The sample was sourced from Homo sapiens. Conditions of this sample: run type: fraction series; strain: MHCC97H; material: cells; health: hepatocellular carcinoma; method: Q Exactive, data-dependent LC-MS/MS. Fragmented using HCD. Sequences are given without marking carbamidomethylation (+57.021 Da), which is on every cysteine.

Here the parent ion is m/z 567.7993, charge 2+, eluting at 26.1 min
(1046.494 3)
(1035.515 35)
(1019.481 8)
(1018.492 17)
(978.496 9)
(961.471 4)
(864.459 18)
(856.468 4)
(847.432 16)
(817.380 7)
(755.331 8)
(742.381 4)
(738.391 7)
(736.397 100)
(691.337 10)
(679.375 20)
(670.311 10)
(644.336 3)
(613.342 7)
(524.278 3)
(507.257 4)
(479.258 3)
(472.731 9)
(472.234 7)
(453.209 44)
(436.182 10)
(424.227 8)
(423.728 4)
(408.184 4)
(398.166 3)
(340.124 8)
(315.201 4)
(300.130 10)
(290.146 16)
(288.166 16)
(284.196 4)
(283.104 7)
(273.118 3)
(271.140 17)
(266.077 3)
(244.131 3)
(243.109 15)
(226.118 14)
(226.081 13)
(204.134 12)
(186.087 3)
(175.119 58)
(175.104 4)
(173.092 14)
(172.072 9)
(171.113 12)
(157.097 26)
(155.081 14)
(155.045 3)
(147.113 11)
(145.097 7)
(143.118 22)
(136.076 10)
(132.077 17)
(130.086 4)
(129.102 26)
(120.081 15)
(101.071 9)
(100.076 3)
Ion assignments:
175.12,y_1
290.15,y_2
453.21,y_3
679.38,y_5
736.40,y_6
864.46,y_7
978.50,y_8
1035.52,y_9
157.10,b_2
271.14,b_3
273.12,y_2-NH3
436.18,y_3-NH3
847.43,y_7-NH3
423.73,y_7-H2O 2+
961.47,y_8-NH3
1018.49,y_9-NH3
129.10,a_2
143.12,int GL-CO
171.11,int GL
172.07,int GN
186.09,int QG
243.11,int NQ
284.20,int GLL
300.13,int GNQ
101.07,imm. Q
136.08,imm. Y
Peptide call: VGNQGLLYDR
Estimated confidence: 99%
Mods: none; Molecular formula: C49H79N15O16; Calculated mass: 1133.5829 Da; Precursor error: +1.0 ppm; Source protein: Molybdenum cofactor sulfurase (MOCOS, Q96EN8); Location: 605-614; Stretches of unproven order: none